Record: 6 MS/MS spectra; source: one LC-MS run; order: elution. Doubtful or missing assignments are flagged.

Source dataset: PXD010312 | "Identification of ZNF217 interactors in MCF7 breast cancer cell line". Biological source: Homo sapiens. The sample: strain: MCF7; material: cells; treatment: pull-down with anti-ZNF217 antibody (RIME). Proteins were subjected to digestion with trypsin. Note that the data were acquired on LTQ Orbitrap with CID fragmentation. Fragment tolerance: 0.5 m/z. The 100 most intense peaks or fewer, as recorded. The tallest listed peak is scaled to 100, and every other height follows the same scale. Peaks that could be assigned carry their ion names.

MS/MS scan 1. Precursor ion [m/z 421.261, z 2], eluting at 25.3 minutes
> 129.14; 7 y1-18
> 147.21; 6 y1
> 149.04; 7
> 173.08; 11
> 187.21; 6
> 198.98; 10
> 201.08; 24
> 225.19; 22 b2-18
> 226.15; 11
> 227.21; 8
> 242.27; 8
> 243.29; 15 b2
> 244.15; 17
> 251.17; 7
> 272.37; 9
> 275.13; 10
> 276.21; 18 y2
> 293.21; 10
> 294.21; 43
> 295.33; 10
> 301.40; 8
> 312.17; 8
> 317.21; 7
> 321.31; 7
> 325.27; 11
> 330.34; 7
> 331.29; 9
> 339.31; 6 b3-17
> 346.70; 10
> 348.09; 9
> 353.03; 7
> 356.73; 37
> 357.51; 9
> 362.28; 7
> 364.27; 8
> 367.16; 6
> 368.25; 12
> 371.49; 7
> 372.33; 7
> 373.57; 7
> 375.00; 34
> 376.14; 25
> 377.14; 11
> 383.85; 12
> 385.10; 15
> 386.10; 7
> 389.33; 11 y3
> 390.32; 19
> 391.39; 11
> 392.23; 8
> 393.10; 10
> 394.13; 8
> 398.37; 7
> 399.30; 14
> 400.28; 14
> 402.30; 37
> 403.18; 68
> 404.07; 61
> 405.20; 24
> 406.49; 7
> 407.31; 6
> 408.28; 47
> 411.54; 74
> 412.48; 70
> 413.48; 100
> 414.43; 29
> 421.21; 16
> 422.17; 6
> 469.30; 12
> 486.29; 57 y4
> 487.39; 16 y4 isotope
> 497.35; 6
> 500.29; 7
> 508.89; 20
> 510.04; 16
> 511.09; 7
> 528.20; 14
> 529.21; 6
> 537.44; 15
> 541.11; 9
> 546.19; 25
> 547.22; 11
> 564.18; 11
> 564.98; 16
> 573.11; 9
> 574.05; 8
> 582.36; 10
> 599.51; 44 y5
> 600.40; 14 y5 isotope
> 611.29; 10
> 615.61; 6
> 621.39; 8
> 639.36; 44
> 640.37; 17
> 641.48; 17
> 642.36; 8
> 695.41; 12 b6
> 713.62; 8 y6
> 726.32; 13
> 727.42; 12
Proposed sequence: KNLPLEK
Reliability: 0.40
Also possible: KNIPLEK, 0.40
Mass alone cannot separate the I and L versions.

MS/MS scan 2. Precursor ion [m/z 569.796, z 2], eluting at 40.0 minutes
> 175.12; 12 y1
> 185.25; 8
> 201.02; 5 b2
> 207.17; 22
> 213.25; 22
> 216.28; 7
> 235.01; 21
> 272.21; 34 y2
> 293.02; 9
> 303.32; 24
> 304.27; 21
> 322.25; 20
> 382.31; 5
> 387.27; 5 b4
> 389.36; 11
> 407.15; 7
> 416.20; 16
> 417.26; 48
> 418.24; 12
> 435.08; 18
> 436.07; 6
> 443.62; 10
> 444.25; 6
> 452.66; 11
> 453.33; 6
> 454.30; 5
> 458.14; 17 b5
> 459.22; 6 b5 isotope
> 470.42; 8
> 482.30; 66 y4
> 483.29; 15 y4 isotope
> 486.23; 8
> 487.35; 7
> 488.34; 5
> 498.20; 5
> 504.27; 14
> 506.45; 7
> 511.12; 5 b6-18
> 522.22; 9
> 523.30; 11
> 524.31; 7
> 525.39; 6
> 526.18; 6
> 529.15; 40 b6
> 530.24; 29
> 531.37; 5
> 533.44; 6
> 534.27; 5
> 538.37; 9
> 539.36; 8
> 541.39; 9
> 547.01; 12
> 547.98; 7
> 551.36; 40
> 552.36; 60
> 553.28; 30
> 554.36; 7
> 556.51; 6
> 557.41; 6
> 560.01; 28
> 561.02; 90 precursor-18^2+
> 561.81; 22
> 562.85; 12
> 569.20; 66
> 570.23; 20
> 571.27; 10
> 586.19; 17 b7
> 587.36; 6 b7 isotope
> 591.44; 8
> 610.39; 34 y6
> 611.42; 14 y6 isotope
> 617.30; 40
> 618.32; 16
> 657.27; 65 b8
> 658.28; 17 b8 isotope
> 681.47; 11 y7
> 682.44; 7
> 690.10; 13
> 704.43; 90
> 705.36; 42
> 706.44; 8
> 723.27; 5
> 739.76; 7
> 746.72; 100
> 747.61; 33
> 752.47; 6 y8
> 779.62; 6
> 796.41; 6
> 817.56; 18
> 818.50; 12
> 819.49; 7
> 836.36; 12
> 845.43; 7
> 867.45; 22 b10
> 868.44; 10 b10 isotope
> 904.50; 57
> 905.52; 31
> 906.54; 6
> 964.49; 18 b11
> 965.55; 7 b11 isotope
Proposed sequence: (+42.01)-SADAAAGAPLPR
Reliability: 0.95
PTMs: acetylation on the N-terminus
Backbone bonds with an ion: 8 of 11
Protein match: Na(+)/H(+) exchange regulatory cofactor NHE-RF1 (NHERF1, O14745)

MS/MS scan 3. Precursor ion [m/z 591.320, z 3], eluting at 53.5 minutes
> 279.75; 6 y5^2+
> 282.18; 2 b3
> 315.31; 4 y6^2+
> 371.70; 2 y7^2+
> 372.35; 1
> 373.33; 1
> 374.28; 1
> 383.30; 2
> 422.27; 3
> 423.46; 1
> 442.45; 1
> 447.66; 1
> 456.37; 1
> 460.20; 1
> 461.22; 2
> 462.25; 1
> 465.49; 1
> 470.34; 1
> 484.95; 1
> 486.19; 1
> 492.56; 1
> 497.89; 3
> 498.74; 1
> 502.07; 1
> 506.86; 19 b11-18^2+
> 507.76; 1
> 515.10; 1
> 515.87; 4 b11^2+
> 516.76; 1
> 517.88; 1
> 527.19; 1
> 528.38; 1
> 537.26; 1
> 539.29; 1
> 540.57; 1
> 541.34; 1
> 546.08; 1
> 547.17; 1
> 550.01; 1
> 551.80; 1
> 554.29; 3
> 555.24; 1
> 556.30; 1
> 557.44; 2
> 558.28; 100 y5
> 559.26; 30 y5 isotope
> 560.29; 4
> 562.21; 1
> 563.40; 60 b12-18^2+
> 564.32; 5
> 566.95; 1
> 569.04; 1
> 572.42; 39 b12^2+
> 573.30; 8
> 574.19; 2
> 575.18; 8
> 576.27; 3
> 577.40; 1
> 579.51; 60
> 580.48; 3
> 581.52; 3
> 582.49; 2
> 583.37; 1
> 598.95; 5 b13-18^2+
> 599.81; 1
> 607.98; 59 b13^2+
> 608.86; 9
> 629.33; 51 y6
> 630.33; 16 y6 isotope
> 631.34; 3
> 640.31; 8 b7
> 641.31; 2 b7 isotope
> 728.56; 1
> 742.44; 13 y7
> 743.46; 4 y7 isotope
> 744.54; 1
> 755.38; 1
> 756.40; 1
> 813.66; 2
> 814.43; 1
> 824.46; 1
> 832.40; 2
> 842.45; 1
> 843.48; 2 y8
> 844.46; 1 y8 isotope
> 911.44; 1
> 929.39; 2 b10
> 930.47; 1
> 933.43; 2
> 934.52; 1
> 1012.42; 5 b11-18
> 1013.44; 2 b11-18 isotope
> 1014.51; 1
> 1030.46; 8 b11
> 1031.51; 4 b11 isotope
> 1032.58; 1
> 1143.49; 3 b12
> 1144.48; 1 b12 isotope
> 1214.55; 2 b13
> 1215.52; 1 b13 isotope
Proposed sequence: APLTSGIDSSTLAPSNLK
Reliability: 0.99
PTMs: none
Backbone bonds with an ion: 6 of 17
Protein match: Zinc finger protein 217 (ZNF217, O75362)

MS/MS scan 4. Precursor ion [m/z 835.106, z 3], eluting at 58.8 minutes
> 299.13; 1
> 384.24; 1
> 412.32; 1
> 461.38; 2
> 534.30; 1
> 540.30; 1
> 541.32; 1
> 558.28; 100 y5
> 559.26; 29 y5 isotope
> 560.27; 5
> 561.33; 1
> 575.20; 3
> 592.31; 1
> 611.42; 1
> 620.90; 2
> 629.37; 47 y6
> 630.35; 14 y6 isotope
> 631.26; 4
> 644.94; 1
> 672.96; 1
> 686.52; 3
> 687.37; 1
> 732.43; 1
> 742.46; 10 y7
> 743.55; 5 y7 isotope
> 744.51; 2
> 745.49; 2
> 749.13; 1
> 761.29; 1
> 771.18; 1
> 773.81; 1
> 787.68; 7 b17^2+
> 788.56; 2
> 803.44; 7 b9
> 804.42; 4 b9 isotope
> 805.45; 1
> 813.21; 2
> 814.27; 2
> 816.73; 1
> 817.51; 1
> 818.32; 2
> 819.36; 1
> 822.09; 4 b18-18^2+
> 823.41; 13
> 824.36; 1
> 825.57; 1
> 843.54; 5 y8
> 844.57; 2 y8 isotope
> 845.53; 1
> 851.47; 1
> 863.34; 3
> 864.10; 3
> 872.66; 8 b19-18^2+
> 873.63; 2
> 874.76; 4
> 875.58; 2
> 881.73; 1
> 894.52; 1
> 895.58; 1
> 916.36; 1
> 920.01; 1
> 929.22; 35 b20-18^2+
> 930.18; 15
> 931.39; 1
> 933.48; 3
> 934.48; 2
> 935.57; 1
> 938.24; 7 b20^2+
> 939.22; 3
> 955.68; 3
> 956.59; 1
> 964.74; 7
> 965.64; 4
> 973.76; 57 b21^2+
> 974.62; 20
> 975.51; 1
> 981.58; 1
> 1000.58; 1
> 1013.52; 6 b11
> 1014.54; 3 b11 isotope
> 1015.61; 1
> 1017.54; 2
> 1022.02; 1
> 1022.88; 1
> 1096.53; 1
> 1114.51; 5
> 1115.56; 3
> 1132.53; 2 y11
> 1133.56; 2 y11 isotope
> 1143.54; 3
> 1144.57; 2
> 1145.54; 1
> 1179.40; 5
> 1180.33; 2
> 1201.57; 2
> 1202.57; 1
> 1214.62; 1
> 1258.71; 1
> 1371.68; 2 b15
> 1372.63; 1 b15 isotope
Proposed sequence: (-17.03)-QSPPGPGKAPLTSGIDSSTLAPSNLK
Reliability: 0.99
PTMs: cyclisation to pyroglutamate on the N-terminus
Backbone bonds with an ion: 8 of 25
Protein match: Zinc finger protein 217 (ZNF217, O75362)

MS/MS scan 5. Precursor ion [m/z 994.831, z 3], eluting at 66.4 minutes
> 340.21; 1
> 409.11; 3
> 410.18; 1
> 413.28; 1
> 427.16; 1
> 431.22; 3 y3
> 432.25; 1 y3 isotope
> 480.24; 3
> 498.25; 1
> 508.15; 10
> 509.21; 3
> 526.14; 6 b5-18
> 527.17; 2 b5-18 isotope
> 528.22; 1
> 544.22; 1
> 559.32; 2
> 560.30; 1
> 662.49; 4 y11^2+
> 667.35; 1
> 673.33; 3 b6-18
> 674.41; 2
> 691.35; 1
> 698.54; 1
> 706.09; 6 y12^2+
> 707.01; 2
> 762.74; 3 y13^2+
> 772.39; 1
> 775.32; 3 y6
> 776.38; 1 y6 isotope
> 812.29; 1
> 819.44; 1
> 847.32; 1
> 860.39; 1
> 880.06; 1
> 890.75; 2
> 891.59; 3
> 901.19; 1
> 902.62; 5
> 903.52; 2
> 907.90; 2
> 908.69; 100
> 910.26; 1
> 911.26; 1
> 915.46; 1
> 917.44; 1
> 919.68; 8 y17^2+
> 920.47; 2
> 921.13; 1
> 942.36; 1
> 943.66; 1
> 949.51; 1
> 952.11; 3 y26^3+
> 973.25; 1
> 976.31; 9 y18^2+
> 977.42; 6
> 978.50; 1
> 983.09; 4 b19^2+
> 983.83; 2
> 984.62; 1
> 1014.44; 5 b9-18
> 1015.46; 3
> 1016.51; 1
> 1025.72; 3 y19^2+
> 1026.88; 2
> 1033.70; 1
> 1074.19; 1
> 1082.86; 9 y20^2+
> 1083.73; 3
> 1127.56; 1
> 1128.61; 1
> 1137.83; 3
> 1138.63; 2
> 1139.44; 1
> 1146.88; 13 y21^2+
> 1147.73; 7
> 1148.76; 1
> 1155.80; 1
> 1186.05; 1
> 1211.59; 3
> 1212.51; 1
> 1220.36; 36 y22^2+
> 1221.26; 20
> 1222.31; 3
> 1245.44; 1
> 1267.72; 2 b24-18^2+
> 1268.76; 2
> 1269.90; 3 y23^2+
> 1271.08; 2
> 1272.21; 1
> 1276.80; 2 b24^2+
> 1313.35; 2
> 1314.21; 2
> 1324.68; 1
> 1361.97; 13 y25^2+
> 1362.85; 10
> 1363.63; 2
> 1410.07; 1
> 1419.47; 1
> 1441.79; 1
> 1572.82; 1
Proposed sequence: EMPSVFQNVLGSAVLSPAHKDTQDFHK
Reliability: 0.99
PTMs: none
Backbone bonds with an ion: 15 of 26
Protein match: Zinc finger protein 217 (ZNF217, O75362)

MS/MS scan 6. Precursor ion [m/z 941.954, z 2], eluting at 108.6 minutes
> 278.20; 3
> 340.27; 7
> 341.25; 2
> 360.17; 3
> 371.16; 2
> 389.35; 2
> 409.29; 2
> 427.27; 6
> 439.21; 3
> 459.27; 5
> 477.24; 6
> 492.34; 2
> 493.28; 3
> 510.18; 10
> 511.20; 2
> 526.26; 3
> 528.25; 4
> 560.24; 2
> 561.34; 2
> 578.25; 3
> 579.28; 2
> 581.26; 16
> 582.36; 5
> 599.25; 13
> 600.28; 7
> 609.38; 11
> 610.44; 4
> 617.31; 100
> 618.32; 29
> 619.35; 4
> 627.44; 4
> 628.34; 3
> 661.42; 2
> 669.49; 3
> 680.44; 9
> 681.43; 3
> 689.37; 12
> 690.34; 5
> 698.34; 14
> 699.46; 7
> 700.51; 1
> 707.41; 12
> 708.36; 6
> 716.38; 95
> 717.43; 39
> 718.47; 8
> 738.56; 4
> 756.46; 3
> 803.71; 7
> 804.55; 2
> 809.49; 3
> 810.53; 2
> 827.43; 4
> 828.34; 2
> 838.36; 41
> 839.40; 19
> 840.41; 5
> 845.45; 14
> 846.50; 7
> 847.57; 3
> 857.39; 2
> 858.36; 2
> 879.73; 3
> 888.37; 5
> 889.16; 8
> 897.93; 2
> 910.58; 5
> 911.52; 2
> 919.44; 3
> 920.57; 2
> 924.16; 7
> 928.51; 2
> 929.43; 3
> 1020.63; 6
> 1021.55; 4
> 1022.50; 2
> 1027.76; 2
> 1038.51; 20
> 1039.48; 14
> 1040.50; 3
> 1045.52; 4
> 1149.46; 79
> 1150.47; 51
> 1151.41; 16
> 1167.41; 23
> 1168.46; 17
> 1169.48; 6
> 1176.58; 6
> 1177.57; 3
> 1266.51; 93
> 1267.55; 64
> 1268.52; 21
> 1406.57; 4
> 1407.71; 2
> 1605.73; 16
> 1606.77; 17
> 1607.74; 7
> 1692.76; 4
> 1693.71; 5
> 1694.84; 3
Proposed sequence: unassigned